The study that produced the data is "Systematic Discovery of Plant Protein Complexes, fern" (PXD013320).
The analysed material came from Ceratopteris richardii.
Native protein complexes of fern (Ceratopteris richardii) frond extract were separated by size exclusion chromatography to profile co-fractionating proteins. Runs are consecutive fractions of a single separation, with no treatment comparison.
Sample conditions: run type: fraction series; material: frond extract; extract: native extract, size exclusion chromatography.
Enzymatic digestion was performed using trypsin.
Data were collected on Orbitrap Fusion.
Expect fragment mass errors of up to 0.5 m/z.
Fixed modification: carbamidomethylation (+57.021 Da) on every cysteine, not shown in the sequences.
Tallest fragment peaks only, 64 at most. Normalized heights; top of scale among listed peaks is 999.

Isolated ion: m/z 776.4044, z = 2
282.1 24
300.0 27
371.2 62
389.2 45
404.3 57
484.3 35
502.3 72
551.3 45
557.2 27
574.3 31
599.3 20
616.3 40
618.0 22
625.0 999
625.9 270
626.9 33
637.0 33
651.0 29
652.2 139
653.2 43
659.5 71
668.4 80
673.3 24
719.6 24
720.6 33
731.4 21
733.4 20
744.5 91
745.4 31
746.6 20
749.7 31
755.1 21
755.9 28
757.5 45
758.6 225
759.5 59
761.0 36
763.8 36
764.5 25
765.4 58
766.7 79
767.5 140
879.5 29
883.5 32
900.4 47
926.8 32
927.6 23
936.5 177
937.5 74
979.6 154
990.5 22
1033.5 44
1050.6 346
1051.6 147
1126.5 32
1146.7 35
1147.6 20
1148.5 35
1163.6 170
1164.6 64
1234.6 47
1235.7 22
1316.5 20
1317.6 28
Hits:
  DTTALNGNITFSVAK, 0.99
Modifications: none
Calculated monoisotopic mass: 1550.7940 Da
Matched intensity: 45%
Backbone bonds with an ion: 10 of 14
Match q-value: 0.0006
Protein: 33 kDa subunit of oxygen evolving system of photosystem II (KP509_13G017600, A0A8T2TH01)
Protein positions: 275-289
Protein's organism: Ceratopteris richardii
Observed mass: 1550.794 Da
Marked peaks:
- 404.3: y(4)
- 551.3: y(5) +F
- 652.2: y(6) +T
- 765.4: y(7) +I
- 879.5: y(8) +N
- 936.5: y(9) +G
- 1050.6: y(10) +N
- 1163.6: y(11) +L
- 1234.6: y(12) +A
- 618.0: y(12)^2
- 668.4: y(13)^2 +T
- 389.2: b(4)
- 502.3: b(5) +L
- 616.3: b(6) +N
- 673.3: b(7) +G
- 900.4: b(9) +NI
- 1148.5: b(11) +TF
- 1033.5: y(10)-NH3
- 1146.7: y(11)-NH3
- 371.2: b(4)-H2O
- 484.3: b(5)-H2O
- 599.3: b(6)-NH3
- 883.5: b(9)-NH3
- 1316.5: b(13)-H2O
- 767.5: p-H2O^2
- 653.2: y(6) iso1
- 937.5: y(9) iso1
- 1051.6: y(10) iso1
- 1147.6: y(11)-NH3 iso1
- 1164.6: y(11) iso1